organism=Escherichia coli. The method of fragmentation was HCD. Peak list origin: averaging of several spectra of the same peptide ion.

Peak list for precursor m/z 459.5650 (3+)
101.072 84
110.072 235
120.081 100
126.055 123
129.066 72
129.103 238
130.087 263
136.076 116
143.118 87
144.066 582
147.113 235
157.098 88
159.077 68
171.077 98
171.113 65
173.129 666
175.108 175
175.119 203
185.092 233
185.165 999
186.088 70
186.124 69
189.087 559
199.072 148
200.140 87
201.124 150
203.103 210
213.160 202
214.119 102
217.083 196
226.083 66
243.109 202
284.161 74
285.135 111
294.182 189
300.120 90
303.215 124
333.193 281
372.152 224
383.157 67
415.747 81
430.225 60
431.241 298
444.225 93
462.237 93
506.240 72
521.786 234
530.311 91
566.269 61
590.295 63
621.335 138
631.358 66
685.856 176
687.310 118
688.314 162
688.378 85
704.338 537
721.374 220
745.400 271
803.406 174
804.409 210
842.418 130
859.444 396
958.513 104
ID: DTTTVNGGTVHFK
ID confidence: 99%
Theoretical neutral mass: 1375.6732 Da
Explained intensity: 32%
Cleavages seen: 10 of 12
Ion assignments: 189.087 a2 | 859.444 y8 | 431.241 y3 | 745.400 y7 | 130.087 y1-17 | 129.103 y1-18 | 110.072 imm. H | 147.113 y1 | 217.083 b2 | 294.182 y2 | 199.072 b2-18 | 842.418 y8-17 | 958.513 y9 | 120.081 imm. F | 530.311 y4 | 300.120 b3-18 | 688.378 y6 | 631.358 y5 | 430.225 y8^2+